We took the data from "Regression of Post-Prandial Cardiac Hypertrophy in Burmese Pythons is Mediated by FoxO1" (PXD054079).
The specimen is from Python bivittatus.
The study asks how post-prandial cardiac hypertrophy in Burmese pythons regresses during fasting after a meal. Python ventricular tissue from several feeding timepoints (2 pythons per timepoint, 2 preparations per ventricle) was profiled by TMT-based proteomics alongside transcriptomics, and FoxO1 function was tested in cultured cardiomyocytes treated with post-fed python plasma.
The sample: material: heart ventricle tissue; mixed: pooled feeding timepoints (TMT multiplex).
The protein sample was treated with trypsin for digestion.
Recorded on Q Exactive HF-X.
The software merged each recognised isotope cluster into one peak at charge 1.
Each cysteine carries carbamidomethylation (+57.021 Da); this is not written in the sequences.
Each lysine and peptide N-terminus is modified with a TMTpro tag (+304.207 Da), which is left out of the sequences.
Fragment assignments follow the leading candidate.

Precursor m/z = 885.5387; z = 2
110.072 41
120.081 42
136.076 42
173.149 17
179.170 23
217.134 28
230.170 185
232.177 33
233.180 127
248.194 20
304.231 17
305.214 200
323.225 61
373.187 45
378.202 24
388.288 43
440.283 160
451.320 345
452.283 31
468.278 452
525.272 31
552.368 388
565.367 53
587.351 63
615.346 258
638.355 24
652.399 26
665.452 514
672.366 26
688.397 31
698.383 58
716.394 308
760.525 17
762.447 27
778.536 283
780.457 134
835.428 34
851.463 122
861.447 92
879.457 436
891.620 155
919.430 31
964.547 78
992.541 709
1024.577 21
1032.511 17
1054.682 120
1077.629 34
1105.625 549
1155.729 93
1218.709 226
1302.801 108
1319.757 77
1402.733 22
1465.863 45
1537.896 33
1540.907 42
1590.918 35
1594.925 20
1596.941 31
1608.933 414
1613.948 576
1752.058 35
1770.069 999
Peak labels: [(451.320, "y1+ +K"), (552.368, "y2+ +T"), (665.452, "y3+ +L"), (778.536, "y4+ +I"), (891.620, "y5+ +L"), (1054.682, "y6+ +Y"), (1155.729, "y7+ +T"), (1302.801, "y8+ +F"), (468.278, "b1+ +Y"), (615.346, "b2+ +F"), (716.394, "b3+ +T"), (879.457, "b4+ +Y"), (992.541, "b5+ +L"), (1105.625, "b6+ +I"), (1218.709, "b7+ +L"), (1319.757, "b8+ +T"), (760.525, "y4-H2O+"), (698.383, "b3-H2O+"), (861.447, "b4-H2O+"), (440.283, "a1+"), (587.351, "a2+"), (688.397, "a3+"), (851.463, "a4+"), (964.547, "a5+"), (1077.629, "a6+"), (1770.069, "precursor+"), (378.202, "TYL internal"), (525.272, "FTYL internal"), (120.081, "Imm-F"), (136.076, "Imm-Y"), (305.214, "cleaved tag")]
Candidate sequences: {"YFTYLILTK": 0.99}
Modified residues: only the fixed ones
Molecular formula: C75[13C]14H138N12[15N]4O20
Monoisotopic mass: 1769.0624 Da
Error: +0.2 ppm
Backbone bonds with an ion: 8 of 8
Protein: Complement C3 (C3, A0A9F2KVZ1)
Position in protein: 481-489
Species: Python bivittatus
Precursor neutral mass: 1769.063 Da